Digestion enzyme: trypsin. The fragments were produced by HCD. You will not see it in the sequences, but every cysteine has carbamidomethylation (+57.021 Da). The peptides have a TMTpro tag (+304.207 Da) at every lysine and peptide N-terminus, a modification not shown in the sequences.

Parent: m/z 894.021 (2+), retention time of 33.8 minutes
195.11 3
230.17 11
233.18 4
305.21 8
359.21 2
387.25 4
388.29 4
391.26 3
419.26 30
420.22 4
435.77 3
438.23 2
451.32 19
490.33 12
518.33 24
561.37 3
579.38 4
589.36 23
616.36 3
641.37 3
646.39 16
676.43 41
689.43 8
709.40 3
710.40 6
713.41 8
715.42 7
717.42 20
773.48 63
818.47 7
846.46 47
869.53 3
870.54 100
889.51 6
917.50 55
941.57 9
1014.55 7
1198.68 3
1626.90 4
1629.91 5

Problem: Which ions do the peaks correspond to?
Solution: {"451.32": "y1", "579.38": "y2", "676.43": "y3", "773.48": "y4", "870.54": "y5", "941.57": "y6", "1198.68": "y9", "419.26": "b1", "518.33": "b2", "589.36": "b3", "646.39": "b4", "717.42": "b5", "846.46": "b6", "917.50": "b7", "1014.55": "b8", "391.26": "a1", "490.33": "a2", "561.37": "a3", "689.43": "a5", "818.47": "a6", "889.51": "a7", "195.11": "int PP", "420.22": "int PPPQ", "305.21": "cleaved tag"}

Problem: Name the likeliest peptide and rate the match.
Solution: NVAGAEAPPPQK (0.99)

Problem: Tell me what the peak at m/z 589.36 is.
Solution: The peak at m/z 589.36 is b3: the first 3 residues (NVA), charge 1+.

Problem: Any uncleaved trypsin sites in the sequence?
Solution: It has none.